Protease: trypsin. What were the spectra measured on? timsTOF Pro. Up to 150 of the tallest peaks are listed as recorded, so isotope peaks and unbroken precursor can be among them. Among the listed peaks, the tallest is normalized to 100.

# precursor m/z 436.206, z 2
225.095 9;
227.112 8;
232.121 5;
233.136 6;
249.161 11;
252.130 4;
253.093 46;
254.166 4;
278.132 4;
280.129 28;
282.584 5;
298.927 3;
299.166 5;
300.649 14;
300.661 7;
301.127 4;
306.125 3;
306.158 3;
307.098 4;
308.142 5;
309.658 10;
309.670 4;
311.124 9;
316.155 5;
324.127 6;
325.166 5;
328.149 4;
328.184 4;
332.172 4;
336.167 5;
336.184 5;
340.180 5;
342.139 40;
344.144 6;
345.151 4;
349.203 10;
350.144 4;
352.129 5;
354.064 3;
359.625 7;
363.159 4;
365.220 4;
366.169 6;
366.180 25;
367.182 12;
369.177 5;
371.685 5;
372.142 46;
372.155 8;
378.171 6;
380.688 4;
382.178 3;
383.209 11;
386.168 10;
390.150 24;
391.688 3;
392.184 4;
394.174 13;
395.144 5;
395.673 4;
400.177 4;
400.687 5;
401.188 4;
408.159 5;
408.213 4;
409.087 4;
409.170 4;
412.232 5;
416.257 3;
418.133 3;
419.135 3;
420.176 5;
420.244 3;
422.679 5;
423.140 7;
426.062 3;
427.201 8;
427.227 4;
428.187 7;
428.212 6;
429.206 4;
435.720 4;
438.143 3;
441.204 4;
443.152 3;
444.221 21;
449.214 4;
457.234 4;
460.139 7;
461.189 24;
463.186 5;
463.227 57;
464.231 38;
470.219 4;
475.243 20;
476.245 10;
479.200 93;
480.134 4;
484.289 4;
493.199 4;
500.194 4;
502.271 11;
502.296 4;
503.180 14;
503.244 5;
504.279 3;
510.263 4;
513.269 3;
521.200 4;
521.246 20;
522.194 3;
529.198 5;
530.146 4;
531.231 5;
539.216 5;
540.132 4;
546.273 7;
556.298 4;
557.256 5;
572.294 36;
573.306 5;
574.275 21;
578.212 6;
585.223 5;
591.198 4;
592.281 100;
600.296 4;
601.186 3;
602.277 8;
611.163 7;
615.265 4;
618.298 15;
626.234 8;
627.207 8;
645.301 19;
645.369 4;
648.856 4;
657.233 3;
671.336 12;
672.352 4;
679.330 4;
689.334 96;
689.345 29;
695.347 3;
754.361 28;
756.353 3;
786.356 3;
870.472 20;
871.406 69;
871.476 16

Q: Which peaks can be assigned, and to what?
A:
m/z 227.112: y2
m/z 342.139: y3
m/z 479.200: y4
m/z 592.281: y5
m/z 689.334: y6
m/z 380.688: y7++
m/z 280.129: b3
m/z 645.301: b6
m/z 324.127: y3-H2O
m/z 461.189: y4-H2O
m/z 574.275: y5-H2O
m/z 336.167: y6-H2O++
m/z 371.685: y7-H2O++
m/z 252.130: a3
m/z 427.201: parent-H2O++
m/z 871.406: parent
m/z 390.150: internal HDH
m/z 463.227: internal PLHD
m/z 464.231: internal PLHD M+1

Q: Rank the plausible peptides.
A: [Glu->pyro-Glu]-EAPLHDHA
Estimated confidence: fairly confident

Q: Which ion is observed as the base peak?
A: The annotation at m/z 592.281 is y5, which stands for the last 5 residues (LHDHA), charge 1+.

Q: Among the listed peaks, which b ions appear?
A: b3 and b6.

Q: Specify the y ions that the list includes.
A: y2, y3, y4, y5, y6 and y7.